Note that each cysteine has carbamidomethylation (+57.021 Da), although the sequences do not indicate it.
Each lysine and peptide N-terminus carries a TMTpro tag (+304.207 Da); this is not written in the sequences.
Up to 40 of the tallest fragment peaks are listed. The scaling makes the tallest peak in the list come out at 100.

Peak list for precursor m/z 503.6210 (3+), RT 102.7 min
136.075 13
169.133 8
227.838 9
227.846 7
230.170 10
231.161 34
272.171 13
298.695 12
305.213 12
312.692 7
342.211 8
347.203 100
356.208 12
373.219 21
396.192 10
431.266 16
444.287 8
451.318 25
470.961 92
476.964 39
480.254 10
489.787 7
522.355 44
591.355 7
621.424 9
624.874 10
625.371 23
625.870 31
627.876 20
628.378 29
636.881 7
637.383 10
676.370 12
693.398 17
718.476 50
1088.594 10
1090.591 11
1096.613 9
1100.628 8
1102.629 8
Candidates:
- RYS[+79.9663]PVAK (0.99)
Modified residues: phosphorylation on S3
Elemental formula: C53[13C]14H112N13[15N]4O19P
Theoretical neutral mass: 1507.8409 Da
Precursor mass error: +0.2 ppm
Explained intensity: 53%
Bond coverage: 6 of 6
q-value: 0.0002
Protein match: Disks large homolog 4 (DLG4, P78352)
Measured neutral mass: 1507.841 Da
Fragment matches:
m/z 136.08: Imm-Y
m/z 231.16: b1++
m/z 305.21: intact tag
m/z 312.69: b2++
m/z 347.20: b3-H3PO4++
m/z 396.19: b3++
m/z 451.32: y1
m/z 470.96: parent-H3PO4+++
m/z 522.36: y2
m/z 621.42: y3
m/z 693.40: b3-H3PO4
m/z 718.48: y4

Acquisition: Taxonomy: Homo sapiens. Recorded for this sample: method: TMTpro 18-plex, Orbitrap HCD MS2. The protease used was trypsin. Dissociation method: HCD.